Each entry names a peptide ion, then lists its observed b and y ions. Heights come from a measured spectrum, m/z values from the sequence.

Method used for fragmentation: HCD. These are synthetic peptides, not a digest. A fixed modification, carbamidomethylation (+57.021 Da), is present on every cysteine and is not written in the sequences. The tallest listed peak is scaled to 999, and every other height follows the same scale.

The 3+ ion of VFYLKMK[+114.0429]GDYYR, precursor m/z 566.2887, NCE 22
799.3952, 250 [y11 2+]
725.8610, 999 [y10 2+]
673.2940, 30 [y5]
644.3293, 150 [y9 2+]
587.7873, 70 [y8 2+]
523.7398, 10 [y7 2+]
512.7861, 10 [b7 2+]
410.2074, 20 [b3]
247.1441, 160 [b2]

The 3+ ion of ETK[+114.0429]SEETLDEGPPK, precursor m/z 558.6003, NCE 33
1201.5583, 30 [y11]
1114.5262, 20 [y10]
985.4836, 60 [y9]
919.4003, 50 [b7]
856.4411, 300 [y8]
818.3527, 30 [b6]
755.3934, 430 [y7]
722.3517, 20 [y12 2+]
689.3101, 60 [b5]
642.3093, 999 [y6]
560.2675, 20 [b4]
527.2824, 310 [y5]
473.2354, 40 [b3]
428.7242, 10 [y8 2+]
398.2398, 400 [y4]
378.2003, 30 [y7 2+]
341.2183, 290 [y3]
244.1656, 100 [y2]
231.0975, 40 [b2]
147.1128, 60 [y1]

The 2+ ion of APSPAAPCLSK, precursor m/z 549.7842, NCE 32
1027.5240, 30 [y10]
930.4713, 529 [y9]
843.4393, 829 [y8]
746.3865, 290 [y7]
675.3494, 370 [y6]
604.3123, 669 [y5]
514.2657, 140 [y10 2+]
507.2596, 30 [y4]
495.2562, 30 [b6]
465.7393, 110 [y9 2+]
424.2191, 40 [b5]
422.2233, 999 [y8 2+]
353.1819, 30 [b4]
347.2289, 40 [y3]
302.6598, 10 [y5 2+]
256.1292, 280 [b3]
234.1448, 70 [y2]
169.0972, 460 [b2]
147.1128, 30 [y1]

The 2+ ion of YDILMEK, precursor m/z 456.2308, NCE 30
748.3909, 999 [y6]
633.3640, 779 [y5]
520.2800, 609 [y4]
505.2657, 20 [b4]
407.1959, 539 [y3]
392.1816, 100 [b3]
279.0975, 490 [b2]
276.1554, 280 [y2]
147.1128, 220 [y1]

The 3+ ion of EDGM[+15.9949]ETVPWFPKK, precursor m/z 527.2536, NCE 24
901.5294, 10 [y7]
802.4610, 490 [y6]
778.2924, 30 [b7]
725.8554, 30 [y12 2+]
705.4083, 70 [y5]
679.2239, 80 [b6]
668.3419, 100 [y11 2+]
639.8312, 30 [y10 2+]
578.1763, 20 [b5]
566.3135, 140 [y9 2+]
519.3289, 120 [y4]
501.7922, 60 [y8 2+]
451.2683, 70 [y7 2+]
449.1337, 20 [b4]
401.7342, 999 [y6 2+]
372.2605, 130 [y3]
260.1681, 30 [y4 2+]
245.0768, 20 [b2]
147.1128, 30 [y1]

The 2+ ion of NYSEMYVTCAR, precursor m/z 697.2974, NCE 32
1116.4812, 999 [y9]
1029.4492, 370 [y8]
900.4066, 539 [y7]
769.3661, 589 [y6]
606.3028, 410 [y5]
507.2344, 380 [y4]
494.1881, 40 [b4]
406.1867, 100 [y3]
365.1456, 80 [b3]
278.1135, 400 [b2]
246.1561, 40 [y2]
175.1190, 80 [y1]

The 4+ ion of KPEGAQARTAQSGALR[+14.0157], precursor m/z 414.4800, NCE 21
682.3519, 50 [b7]
641.8286, 250 [b13 2+]
613.3178, 150 [b12 2+]
611.3148, 150 [b6]
586.8284, 40 [y11 2+]
569.8018, 999 [b11 2+]
522.7991, 180 [y10 2+]
517.3093, 689 [y5]
509.6060, 10 [y15 3+]
505.7725, 959 [b10 2+]
487.2805, 20 [y9 2+]
483.2562, 160 [b5]
470.2540, 60 [b9 2+]
430.2773, 559 [y4]
419.7301, 20 [b8 2+]
412.2191, 100 [b4]
409.2143, 50 [b12 3+]
380.2036, 90 [b11 3+]
373.2558, 370 [y3]
341.6796, 50 [b7 2+]
337.5174, 10 [b10 3+]
306.1610, 110 [b6 2+]
302.2187, 350 [y2]
259.1583, 150 [y5 2+]
226.1550, 20 [b2]
215.6423, 50 [y4 2+]
189.1346, 60 [y1]
187.1315, 40 [y3 2+]

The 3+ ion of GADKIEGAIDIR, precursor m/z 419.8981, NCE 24
886.4993, 100 [y8]
773.4152, 130 [y7]
742.3730, 420 [b8]
671.3359, 250 [b7]
644.3726, 250 [y6]
614.3144, 150 [b6]
600.8328, 10 [y11 2+]
587.3511, 70 [y5]
565.3142, 480 [y10 2+]
516.3140, 450 [y4]
507.8008, 70 [y9 2+]
485.2718, 100 [b5]
403.2299, 999 [y3]
372.1878, 50 [b4]
371.6901, 30 [b8 2+]
336.1716, 30 [b7 2+]
307.6609, 20 [b6 2+]
294.1792, 20 [y5 2+]
288.2030, 969 [y2]
258.6606, 230 [y4 2+]
244.0928, 20 [b3]
175.1190, 70 [y1]
129.0659, 210 [b2]

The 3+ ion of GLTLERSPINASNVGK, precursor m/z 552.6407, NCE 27
967.5571, 20 [b9]
899.4945, 10 [y9]
802.4418, 20 [y8]
757.4203, 40 [b7]
743.4046, 999 [y14 2+]
692.8808, 480 [y13 2+]
689.3577, 320 [y7]
636.3387, 509 [y12 2+]
575.3148, 90 [y6]
571.8174, 80 [y11 2+]
541.3036, 40 [b10 2+]
504.2776, 80 [y5]
484.2822, 10 [b9 2+]
450.2509, 20 [y9 2+]
427.7402, 50 [b8 2+]
417.2456, 20 [y4]
345.1825, 20 [y7 2+]
303.2027, 20 [y3]
272.1605, 90 [b3]
204.1343, 50 [y2]
171.1128, 130 [b2]
147.1128, 20 [y1]

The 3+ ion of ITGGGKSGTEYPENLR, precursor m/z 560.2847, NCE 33
1293.6433, 10 [y11]
1165.5483, 599 [y10]
1148.5582, 30 [b12]
1078.5164, 330 [y9]
1051.5055, 20 [b11]
1021.4949, 100 [y8]
920.4472, 150 [y7]
888.4421, 80 [b10]
791.4046, 330 [y6]
783.3813, 589 [y15 2+]
732.8575, 549 [y14 2+]
704.3468, 80 [y13 2+]
675.8361, 70 [y12 2+]
647.3253, 100 [y11 2+]
628.3413, 999 [y5]
531.2885, 130 [y4]
402.2459, 120 [y3]
396.2060, 20 [y6 2+]
314.6743, 250 [y5 2+]
288.2030, 30 [y2]
215.1390, 230 [b2]
175.1190, 90 [y1]

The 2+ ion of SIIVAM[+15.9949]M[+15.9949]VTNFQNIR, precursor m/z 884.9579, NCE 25
1594.7968, 130 [b14]
1481.7126, 40 [b13]
1455.7083, 360 [y12]
1367.6698, 50 [b12]
1356.6399, 959 [y11]
1285.6028, 659 [y10]
1239.6112, 190 [b11]
1138.5674, 509 [y9]
1092.5427, 90 [b10]
991.5320, 480 [y8]
978.4999, 50 [b9]
892.4636, 999 [y7]
877.4521, 240 [b8]
791.4158, 490 [y6]
784.8998, 470 [y13 2+]
778.3838, 190 [b7]
728.3578, 709 [y12 2+]
678.8235, 390 [y11 2+]
677.3729, 420 [y5]
643.3050, 340 [y10 2+]
631.3484, 110 [b6]
530.3045, 390 [y4]
484.3130, 170 [b5]
413.2758, 420 [b4]
402.2459, 320 [y3]
314.2074, 999 [b3]
288.2030, 160 [y2]
201.1234, 420 [b2]
175.1190, 350 [y1]

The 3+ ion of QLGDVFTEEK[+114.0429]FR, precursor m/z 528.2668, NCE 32
1070.5265, 290 [y7]
923.4581, 999 [y6]
822.4105, 959 [y5]
761.3828, 20 [b7]
693.3679, 889 [y4]
671.3253, 20 [y10 2+]
660.3351, 60 [b6]
585.3011, 20 [y8 2+]
564.3253, 430 [y3]
535.7669, 140 [y7 2+]
513.2667, 170 [b5]
462.2327, 120 [y6 2+]
414.1983, 70 [b4]
411.7089, 20 [y5 2+]
322.1874, 320 [y2]
242.1499, 70 [b2]
175.1190, 160 [y1]

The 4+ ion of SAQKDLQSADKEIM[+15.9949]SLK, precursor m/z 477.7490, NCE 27
979.5129, 29 [y8]
864.4859, 29 [y7]
811.4269, 43 [y14 2+]
747.3795, 130 [y13 2+]
736.3909, 116 [y6]
689.8660, 29 [y12 2+]
643.3409, 159 [b6]
633.3239, 87 [y11 2+]
607.6523, 217 [y16 3+]
607.3484, 72 [y5]
583.9732, 188 [y15 3+]
569.2946, 999 [y10 2+]
541.2870, 159 [y14 3+]
530.2569, 145 [b5]
525.7786, 188 [y9 2+]
494.2643, 58 [y4]
490.2601, 159 [y8 2+]
432.7466, 101 [y7 2+]
429.7194, 29 [b8 2+]
386.2034, 43 [b7 2+]
379.8655, 14 [y10 3+]
347.2289, 43 [y3]
322.1741, 43 [b6 2+]
287.1350, 29 [b3]
260.1969, 29 [y2]
159.0764, 391 [b2]
147.1128, 87 [y1]